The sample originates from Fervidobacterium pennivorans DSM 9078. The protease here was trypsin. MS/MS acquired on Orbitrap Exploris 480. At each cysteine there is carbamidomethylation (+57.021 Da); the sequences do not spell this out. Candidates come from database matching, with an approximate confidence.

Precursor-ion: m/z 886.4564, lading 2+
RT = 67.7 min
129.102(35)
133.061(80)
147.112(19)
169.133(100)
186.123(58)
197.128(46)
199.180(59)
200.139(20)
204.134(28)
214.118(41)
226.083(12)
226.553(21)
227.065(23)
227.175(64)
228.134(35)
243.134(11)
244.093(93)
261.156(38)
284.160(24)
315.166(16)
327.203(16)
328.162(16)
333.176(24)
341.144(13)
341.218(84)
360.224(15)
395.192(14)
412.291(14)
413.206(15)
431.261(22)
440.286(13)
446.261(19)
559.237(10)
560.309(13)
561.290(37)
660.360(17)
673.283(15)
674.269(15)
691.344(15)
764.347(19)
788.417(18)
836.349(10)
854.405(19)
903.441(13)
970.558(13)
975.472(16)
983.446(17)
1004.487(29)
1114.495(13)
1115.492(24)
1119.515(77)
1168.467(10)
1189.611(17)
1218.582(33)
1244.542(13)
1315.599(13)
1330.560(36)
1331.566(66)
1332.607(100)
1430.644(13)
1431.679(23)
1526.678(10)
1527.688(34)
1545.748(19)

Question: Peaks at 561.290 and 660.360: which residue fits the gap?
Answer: Observed difference: 99.070. Matching residue: valine (V). Residue mass: 99.068.

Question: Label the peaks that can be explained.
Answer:
y1 147.11
y2 204.13
y3 333.18
y4 446.26
y5 561.29
y6 660.36
y7 788.42
y8 903.44
y9 1004.49
y10 1119.52
y11 1218.58
y14 1545.75
b2 227.18
b3 341.22
b4 440.29
y1-H2O 129.10
y2-H2O 186.12
y3-H2O 315.17
y12-NH3 1315.60
a2 199.18
a4 412.29
LNV internal 327.20
NVN internal 328.16

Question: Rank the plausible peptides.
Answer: ILNVNVDTDQVDIEGK
Est. probability: 0.99
Not ruled out: nothing close

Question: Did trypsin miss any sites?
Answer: Count: 0.

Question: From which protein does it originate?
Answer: Theronine dehydrogenase-like Zn-dependent dehydrogenase (Ferpe_0540, H9UAY5), residues 129 to 144.

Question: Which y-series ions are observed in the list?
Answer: y1, y2, y3, y4, y5, y6, y7, y8, y9, y10, y11 and y14.

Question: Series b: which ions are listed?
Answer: b2, b3 and b4.